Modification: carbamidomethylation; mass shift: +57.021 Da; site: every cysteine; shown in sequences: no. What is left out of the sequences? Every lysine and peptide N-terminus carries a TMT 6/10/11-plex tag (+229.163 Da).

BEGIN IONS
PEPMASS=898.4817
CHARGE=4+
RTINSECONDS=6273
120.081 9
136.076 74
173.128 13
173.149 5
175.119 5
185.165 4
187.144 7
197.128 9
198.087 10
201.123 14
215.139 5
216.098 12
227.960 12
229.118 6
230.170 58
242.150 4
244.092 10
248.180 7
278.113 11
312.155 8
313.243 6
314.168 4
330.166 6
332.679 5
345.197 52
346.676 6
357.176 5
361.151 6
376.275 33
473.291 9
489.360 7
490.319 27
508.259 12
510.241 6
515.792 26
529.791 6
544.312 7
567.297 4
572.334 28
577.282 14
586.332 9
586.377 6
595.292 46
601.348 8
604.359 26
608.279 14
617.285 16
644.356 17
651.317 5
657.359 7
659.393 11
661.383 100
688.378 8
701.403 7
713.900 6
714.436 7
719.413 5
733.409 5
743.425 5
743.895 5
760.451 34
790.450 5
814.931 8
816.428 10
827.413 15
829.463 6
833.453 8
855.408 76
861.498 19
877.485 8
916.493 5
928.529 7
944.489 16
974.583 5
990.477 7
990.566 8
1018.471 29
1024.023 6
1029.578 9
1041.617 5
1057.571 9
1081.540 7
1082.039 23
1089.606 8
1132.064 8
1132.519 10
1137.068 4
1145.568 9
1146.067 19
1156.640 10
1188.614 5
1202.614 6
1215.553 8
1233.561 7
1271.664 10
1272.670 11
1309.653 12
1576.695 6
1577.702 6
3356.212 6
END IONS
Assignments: 376.275 [y_1 +K]; 490.319 [y_2 +N]; 604.359 [y_3 +N]; 661.383 [y_4 +G]; 760.451 [y_5 +V]; 861.498 [y_6 +T]; 974.583 [y_7 +L]; 1089.606 [y_8 +D]; 345.197 [b_1 +N[+0.9840]]; 508.259 [b_2 +Y]; 595.292 [b_3 +S]; 855.408 [b_5 +PY]; 1018.471 [b_6 +Y]; 1132.519 [b_7 +N]; 1233.561 [b_8 +T]; 1576.695 [b_11 +IDD]; 1024.023 [b_13^2+ +LK]; 1081.540 [b_14^2+ +D]; 1145.568 [b_15^2+ +Q]; 473.291 [y_2-NH3]; 644.356 [y_4-NH3]; 743.425 [y_5-NH3]; 586.332 [y_9-NH3^2+]; 577.282 [b_3-H2O]; 1215.553 [b_8-H2O]; 567.297 [a_3]; 827.413 [a_5]; 990.477 [a_6]; 173.128 [TV-CO internal]; 187.144 [TI-CO internal]; 197.128 [TI-H2O internal]; 198.087 [NT-H2O internal]; 201.123 [TV internal]; 215.139 [TI internal]; 216.098 [NT internal]; 229.118 [ID internal]; 242.150 [QI internal]; 244.092 [DQ internal]; 278.113 [YN internal]; 312.155 [TID-H2O internal]; 330.166 [TID internal]; 357.176 [DQI internal]; 586.377 [DLK internal]; 601.348 [KDQ internal]; 701.403 [DDLK internal]; 714.436 [LKDQ internal]; 136.076 [imm(Y)]; 230.170 [intact tag]; 1146.067 [b_15^2+ M+1]; 1577.702 [b_11 M+1]
Ranked matches:
1. N[+0.9840]YSPYYNTIDDLKDQIVDLTVGNNK (prob. 0.90)
Formula: C152[13C]12H255N34[15N]3O52
Explained intensity: 68%
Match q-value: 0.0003
Species: Homo sapiens

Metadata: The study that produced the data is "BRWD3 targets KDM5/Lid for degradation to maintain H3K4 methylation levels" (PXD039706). The sample comes from Drosophila melanogaster. Sample conditions: material: embryos; time: 18-24 h after egg laying; extract: anti-HA immunoprecipitation; mixed conditions: BRWD3-HA IP and Oregon-R control IP, 3 replicates each. Digestion was done with trypsin. Instrument: Orbitrap Fusion; fragmentation: HCD.